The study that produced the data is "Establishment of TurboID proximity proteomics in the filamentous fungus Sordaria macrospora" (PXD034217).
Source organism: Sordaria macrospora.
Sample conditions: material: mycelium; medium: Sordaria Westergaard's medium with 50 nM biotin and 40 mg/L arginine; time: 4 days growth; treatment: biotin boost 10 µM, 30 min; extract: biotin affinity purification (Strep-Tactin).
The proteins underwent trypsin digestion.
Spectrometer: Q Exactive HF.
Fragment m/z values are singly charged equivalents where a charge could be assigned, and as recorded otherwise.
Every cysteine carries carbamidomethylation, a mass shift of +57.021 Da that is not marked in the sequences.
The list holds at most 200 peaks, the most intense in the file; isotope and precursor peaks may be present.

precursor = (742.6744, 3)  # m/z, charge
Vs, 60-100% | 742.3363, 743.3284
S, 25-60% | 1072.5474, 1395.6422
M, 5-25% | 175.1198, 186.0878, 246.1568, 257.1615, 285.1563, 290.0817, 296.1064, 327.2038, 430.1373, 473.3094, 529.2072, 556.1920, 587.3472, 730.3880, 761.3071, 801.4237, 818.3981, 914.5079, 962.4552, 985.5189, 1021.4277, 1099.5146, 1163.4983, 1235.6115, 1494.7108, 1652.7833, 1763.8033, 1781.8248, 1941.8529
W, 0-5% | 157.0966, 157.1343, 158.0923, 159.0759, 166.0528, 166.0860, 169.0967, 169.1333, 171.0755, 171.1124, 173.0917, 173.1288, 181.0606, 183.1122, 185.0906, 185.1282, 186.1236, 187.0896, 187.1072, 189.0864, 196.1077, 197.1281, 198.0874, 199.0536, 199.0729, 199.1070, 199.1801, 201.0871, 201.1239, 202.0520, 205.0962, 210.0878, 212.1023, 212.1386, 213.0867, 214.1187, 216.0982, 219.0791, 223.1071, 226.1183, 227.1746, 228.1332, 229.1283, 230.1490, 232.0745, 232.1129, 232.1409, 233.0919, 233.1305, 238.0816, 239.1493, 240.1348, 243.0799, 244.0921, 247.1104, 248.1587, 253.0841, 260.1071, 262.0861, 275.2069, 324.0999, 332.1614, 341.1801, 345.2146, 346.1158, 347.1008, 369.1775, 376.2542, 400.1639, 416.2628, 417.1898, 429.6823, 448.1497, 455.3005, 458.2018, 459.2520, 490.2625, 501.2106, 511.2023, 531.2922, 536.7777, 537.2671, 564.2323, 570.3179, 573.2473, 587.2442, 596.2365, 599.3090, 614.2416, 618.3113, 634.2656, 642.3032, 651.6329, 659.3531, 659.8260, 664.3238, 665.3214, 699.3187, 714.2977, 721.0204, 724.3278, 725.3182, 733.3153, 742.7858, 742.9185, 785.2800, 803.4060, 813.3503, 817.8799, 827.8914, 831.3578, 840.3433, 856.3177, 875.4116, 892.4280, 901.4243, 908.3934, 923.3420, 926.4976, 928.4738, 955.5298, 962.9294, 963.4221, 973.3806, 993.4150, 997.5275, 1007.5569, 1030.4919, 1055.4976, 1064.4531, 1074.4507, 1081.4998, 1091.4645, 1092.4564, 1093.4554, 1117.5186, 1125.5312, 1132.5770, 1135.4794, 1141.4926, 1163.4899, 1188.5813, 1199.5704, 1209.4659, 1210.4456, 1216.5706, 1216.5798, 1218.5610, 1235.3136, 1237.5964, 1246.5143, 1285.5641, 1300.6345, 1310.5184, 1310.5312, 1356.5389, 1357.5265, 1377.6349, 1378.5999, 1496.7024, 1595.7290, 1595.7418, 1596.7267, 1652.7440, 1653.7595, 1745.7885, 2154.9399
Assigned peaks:
y2 +KK: 275.2069
y3 +T: 376.2542
y4 +P: 473.3094
y5 +N: 587.3472
y9: 985.5189
y10 +S: 1072.5474
y10 2+: 536.7777
y11 +Y: 1235.6115
y11 2+: 618.3113
y12 +C: 1395.6422
y13 +V: 1494.7108
y15 +GT: 1652.7833
y16 +E: 1781.8248
y17 +C: 1941.8529
b3 +AGG: 186.0878
b4 +V: 285.1563
y4-H2O: 455.3005
y12-H2O: 1377.6349
y16-H2O: 1763.8033
b9-H2O: 813.3503
b10-H2O: 973.3806
a3: 158.0923
a4: 257.1615
int(GV): 157.0966
int(GT): 159.0759
int(PT-CO): 171.1124
int(TV-CO): 173.1288
int(TV-H2O): 183.1122
int(PT): 199.1070
int(TV): 201.1239
int(NP): 212.1023
int(TK-H2O): 212.1386
int(GGV): 214.1187
int(LN): 228.1332
int(TK): 230.1490
int(VC-CO): 232.1129
int(VC): 260.1071
int(CE-CO): 262.0861
int(CE): 290.0817
int(CY-CO): 296.1064
int(CY): 324.0999
int(PTK): 327.2038
int(CEG): 347.1008
int(CEGT): 448.1497
b3 isotope: 187.0896
Potential peptides:
1) AGGVCEGTVCYSGD[-18.0106]MLNPTKK, medium
Precursor neutral mass: 2225.001 Da